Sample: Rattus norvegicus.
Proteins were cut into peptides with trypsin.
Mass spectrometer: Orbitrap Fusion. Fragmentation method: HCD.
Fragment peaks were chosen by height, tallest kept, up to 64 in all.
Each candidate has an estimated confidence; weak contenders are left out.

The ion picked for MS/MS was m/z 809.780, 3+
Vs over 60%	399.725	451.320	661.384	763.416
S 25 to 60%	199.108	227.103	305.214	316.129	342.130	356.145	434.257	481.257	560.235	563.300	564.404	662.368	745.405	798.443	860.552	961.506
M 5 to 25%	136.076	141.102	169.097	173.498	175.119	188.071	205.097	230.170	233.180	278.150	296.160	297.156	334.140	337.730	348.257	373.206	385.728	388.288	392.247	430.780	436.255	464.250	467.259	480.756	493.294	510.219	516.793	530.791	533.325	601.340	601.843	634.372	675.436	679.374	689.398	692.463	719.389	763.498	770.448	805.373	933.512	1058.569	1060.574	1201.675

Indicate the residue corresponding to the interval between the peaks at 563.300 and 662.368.
The gap amounts to 99.068; the matching residue is valine (V) at residue mass 99.068.

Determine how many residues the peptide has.
Number of residues: 17.

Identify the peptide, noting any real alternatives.
(tmtpro)-EEVTPPTPAPEDPAQLK(tmtpro), 0.99

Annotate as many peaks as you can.
451.320 (y1) | 564.404 (y2) | 692.463 (y3) | 763.498 (y4) | 860.552 (y5) | 430.780 (y5^2+) | 1201.675 (y8) | 601.340 (y8^2+) | 434.257 (b1) | 563.300 (b2) | 662.368 (b3) | 763.416 (b4) | 1058.569 (b7) | 675.436 (y3-NH3) | 745.405 (b4-H2O) | 634.372 (a3) | 278.150 (internal TPP-H2O) | 296.160 (internal TPP) | 297.156 (internal PAQ) | 342.130 (internal PED) | 464.250 (internal PPTPA) | 510.219 (internal PAPED) | 305.214 (intact tag) | 601.843 (y8^2+ isotope)